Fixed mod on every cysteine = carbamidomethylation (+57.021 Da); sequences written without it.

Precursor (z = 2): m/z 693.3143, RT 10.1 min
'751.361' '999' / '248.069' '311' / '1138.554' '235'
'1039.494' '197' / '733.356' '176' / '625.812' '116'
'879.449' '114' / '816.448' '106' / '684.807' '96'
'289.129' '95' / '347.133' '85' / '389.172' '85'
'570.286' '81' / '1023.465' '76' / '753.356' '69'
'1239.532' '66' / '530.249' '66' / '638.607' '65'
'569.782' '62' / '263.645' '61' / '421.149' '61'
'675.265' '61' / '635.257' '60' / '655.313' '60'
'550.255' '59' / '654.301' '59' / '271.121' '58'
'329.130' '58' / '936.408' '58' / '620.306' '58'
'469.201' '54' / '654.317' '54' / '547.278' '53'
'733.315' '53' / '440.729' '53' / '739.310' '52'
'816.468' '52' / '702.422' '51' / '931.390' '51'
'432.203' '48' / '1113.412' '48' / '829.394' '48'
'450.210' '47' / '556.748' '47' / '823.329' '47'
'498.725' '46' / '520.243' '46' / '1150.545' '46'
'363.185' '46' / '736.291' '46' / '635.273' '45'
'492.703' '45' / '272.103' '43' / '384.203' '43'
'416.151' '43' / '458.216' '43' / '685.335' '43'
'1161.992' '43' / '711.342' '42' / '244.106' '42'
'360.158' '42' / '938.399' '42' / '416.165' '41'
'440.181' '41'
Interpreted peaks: 363.185 (y3 +SEK) | 654.317 (y6 +GFS) | 751.361 (y7 +P) | 879.449 (y8 +K) | 1039.494 (y9 +C) | 520.243 (y9++) | 1138.554 (y10 +V) | 569.782 (y10++) | 248.069 (b2 +SC) | 347.133 (b3 +V) | 635.257 (b5 +CK) | 936.408 (b8 +PGF) | 1239.532 (b11 +SSE) | 432.203 (y4-H2O) | 733.356 (y7-H2O) | 329.130 (b3-H2O) | 684.807 (parent-NH3++) | 570.286 (y10++ isotope)
Peptide call: SCVCKPGFSSEK
Match confidence: near certain
Molecular formula: C57H92N16O20S2
Error: +1.8 ppm
Share of listed intensity explained: 52%
Bonds covered: 8 of 11
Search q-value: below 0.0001
Neutral mass: 1384.614 Da

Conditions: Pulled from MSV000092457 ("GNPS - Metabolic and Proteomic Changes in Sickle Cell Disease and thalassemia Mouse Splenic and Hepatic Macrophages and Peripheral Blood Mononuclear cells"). Taxonomy: Mus musculus. Recorded for this sample: material: spleen macrophages; health: beta-thalassemia; genotype: Hbbth3/+ (heterozygous beta1/beta2 globin deletion). For digestion, trypsin was used. Recorded on timsTOF Pro 2.